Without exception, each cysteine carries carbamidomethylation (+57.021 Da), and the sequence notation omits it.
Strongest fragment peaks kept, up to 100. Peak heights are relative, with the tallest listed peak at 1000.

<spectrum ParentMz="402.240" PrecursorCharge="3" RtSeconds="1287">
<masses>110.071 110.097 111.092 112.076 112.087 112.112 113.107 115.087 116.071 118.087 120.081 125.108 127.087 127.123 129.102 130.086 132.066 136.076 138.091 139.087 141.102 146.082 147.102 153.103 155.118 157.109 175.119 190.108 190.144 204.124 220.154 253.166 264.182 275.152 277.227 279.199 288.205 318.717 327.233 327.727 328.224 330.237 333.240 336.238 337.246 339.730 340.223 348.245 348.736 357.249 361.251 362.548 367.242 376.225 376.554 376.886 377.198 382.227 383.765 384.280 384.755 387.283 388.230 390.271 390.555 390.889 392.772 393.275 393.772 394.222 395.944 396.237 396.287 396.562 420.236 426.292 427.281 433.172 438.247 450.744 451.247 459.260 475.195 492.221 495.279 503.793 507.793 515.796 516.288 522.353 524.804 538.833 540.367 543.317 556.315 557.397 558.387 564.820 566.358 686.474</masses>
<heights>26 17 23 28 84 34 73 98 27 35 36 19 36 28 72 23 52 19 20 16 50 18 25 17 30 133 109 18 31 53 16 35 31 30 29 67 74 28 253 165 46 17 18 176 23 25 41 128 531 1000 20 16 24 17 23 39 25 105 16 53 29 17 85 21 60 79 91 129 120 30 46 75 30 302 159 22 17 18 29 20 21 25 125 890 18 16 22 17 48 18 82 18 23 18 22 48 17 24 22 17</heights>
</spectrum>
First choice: RYGDIRRLR (prob. 0.99)
Chemical formula: C51H89N21O13
Monoisotopic mass: 1203.6949 Da
Matched intensity: 50%
Backbone bonds with an ion: 5 of 8
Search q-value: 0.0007
Protein: U11/U12 small nuclear ribonucleoprotein 35 kDa protein (SNRNP35, Q16560)
Location: 73-81
Protein's organism: Homo sapiens
Measured neutral mass: 1203.698 Da
Order taken from the database: Y2-G3, I5-R7
Annotation:
- y(5)++, 357.249
- b(4), 492.221
- y(5)-NH3++, 348.736
- precursor-NH3+++, 396.562
- y(1)-H2O, 157.109
- b(4)-NH3, 475.195
- y(1), 175.119
- Imm-R-NH3, 112.087
- y(8)++, 524.804
- precursor-H2O+++, 396.237
- y(2), 288.205
- y(8)-NH3++, 516.288
- b(3), 377.198
- b(7)++, 459.260
- y(3)-H2O, 426.292
- b(7)-NH3++ iso1, 451.247
- b(7)-NH3++, 450.744
- Imm-Y, 136.076
- b(8)++, 515.796
- y(3)-NH3, 427.281

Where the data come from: The sample was sourced from Homo sapiens. The sample: strain: BT245; material: cells; genotype: H3K27M knockout (mutant H3F3A allele disrupted); health: diffuse midline glioma, H3K27-altered; treatment: untreated; medium: tumour stem medium; extract: HLA class I immunoprecipitation (W6/32). These peptides were analyzed without prior protease digestion. Instrument: Orbitrap Exploris 480, HCD.